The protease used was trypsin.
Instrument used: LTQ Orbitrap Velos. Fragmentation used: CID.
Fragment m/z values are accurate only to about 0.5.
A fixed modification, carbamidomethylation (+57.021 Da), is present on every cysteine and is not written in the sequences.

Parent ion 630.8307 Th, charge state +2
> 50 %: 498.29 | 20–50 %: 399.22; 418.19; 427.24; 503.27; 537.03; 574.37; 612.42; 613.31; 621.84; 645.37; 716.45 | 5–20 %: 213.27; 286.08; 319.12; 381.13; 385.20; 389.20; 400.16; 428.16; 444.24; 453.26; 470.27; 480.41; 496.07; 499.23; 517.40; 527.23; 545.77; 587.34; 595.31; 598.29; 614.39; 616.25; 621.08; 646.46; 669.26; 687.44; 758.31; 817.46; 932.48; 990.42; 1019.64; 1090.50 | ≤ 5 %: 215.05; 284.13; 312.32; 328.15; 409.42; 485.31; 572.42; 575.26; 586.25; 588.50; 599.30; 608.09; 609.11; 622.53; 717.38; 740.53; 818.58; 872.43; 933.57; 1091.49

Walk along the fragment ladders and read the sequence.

The precursor, m/z 630.8307 with charge state 2+, has neutral mass 1259.647 Da.

With water plus a proton (19.018) as the starting point, the y ladder from the C-terminus reads:
y? 389.20: +370.18 = residues not identified by this step
y? 503.27: +114.07 = N
y? 574.37: +71.10 = A
y? 645.37: +71.00 = A
y? 716.45: +71.08 = A
y? 817.46: +101.01 = T
y? 932.48: +115.02 = D
y? 1019.64: +87.16 = S
y? 1090.50: +70.86 = A
Final y -> MH+: 170.15 = maybe A + V, or G + L/I; order not shown

Series: b; read from: N-terminus; start: a proton (1.007):
b? 444.24: +443.23 = residues not identified by this step
b? 616.25: +172.01 = maybe A + T, or D + G; order not shown
b? 687.44: +71.19 = A
b? 758.31: +70.87 = A
b? 872.43: +114.12 = N
Whole peptide (MH+, less water) minus the last b ion: 370.21 = residues not identified by this step

Reading, N- to C-terminus: [170.15]ASDTAAAN[370.18] (unresolved stretches are given as masses).

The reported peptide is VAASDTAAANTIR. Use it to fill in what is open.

170.15: VA, 170.106 by calculation
370.18: TIR, 370.233 by calculation
Whole peptide: calculated 1259.647 Da, measured 1259.647.

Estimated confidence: 0.99
Interpreted peaks: 389.20 = y3, 409.42 = y8 2+, 444.24 = b5, 485.31 = y4-H2O, 503.27 = y4, 527.23 = b6-H2O, 545.77 = y11 2+, 574.37 = y5, 575.26 = y5 M+1, 598.29 = b7-H2O, 599.30 = b7-H2O M+1, 616.25 = b7, 621.84 = precursor-H2O 2+, 645.37 = y6, 646.46 = y6 M+1, 669.26 = b8-H2O, 687.44 = b8, 716.45 = y7, 717.38 = y7 M+1, 758.31 = b9, 817.46 = y8, 818.58 = y8 M+1, 872.43 = b10, 932.48 = y9, 933.57 = y9 M+1, 1019.64 = y10, 1090.50 = y11, 1091.49 = y11 M+1